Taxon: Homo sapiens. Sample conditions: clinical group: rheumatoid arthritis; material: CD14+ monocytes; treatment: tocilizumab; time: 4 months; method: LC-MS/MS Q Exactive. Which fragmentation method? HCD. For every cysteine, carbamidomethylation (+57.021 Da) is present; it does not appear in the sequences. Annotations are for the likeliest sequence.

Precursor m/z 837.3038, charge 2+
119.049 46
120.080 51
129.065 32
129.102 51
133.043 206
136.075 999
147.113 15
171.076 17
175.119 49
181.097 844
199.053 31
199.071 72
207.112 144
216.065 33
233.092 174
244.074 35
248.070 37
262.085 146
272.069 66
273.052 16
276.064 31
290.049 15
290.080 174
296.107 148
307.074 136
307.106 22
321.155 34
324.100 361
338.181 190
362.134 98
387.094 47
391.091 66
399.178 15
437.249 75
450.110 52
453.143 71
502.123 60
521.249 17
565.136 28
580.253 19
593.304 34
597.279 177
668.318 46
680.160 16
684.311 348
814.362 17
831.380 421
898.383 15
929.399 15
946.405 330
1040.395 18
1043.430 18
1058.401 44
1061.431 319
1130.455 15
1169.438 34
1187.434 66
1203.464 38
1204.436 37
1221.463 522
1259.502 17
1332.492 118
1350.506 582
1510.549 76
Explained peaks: y2 338.181; y3 437.249; y4 597.279; y5 684.311; y6 831.380; y7 946.405; y8 1061.431; y9 1221.463; y10 1350.506; y11 1510.549; b2 324.100; b3 453.143; y2-17 321.155; y4-17 580.253; y8-18 1043.430; y9-17 1204.436; y10-18 1332.492; a2 296.107; int(SC) 248.070; int(CE-28) 262.085; int(CE-18) 272.069; int(CD) 276.064; int(CE) 290.080; int(CDD) 391.091; int(CEC) 450.110; int(CECD) 565.136; F immonium 120.080; C(cam) immonium 133.043; Y immonium 136.075
What it could be:
#1 YCECDDFSCVRY (prob. 0.99)
Modifications: only the fixed ones; Chemical formula: C69H96N18O25S3; Monoisotopic mass: 1672.5956 Da; Precursor mass error: -1.5 ppm; Explained intensity: 71%; Protein: Integrin beta-3 (ITGB3, P05106); Precursor neutral mass: 1672.593 Da; Residues whose order the peaks leave open: R11-Y12